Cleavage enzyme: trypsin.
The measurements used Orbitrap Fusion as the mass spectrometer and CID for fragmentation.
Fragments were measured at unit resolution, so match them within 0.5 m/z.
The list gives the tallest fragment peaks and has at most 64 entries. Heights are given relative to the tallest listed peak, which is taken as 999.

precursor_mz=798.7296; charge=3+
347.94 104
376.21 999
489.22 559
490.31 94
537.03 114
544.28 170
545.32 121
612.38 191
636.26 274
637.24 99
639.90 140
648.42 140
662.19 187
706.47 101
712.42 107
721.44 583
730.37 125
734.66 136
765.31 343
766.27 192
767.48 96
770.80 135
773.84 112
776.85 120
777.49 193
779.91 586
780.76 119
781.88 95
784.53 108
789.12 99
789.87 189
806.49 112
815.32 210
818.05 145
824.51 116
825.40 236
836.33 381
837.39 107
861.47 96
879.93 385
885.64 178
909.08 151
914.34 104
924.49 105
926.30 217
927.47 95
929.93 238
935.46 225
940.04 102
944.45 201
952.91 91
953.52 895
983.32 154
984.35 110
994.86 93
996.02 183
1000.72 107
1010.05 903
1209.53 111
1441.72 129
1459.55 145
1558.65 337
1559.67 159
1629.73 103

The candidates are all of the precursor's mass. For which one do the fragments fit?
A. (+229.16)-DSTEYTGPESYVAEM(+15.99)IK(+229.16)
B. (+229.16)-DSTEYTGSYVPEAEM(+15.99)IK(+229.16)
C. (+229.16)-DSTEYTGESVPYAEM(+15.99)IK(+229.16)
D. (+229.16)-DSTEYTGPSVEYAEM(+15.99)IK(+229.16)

Answer: A

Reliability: 0.99
Fragment annotation:
376.21	y1
489.22	y2
490.31	y2 M+1
636.26	y3
637.24	y3 M+1
639.90	b10-H2O++
662.19	b4
706.47	y10++
721.44	b11-H2O++
730.37	b11++
734.66	y11++
765.31	y4
766.27	y4 M+1
770.80	b12-H2O++
779.91	b12++
806.49	b13-H2O++
815.32	b13++
825.40	b5
836.33	y5
837.39	y5 M+1
879.93	b14++
926.30	b6
927.47	b6 M+1
935.46	y6
944.45	b15-H2O++
953.52	b15++
983.32	b7
984.35	b7 M+1
1010.05	b16++
1209.53	b9
1459.55	b11
1558.65	b12
1559.67	b12 M+1
1629.73	b13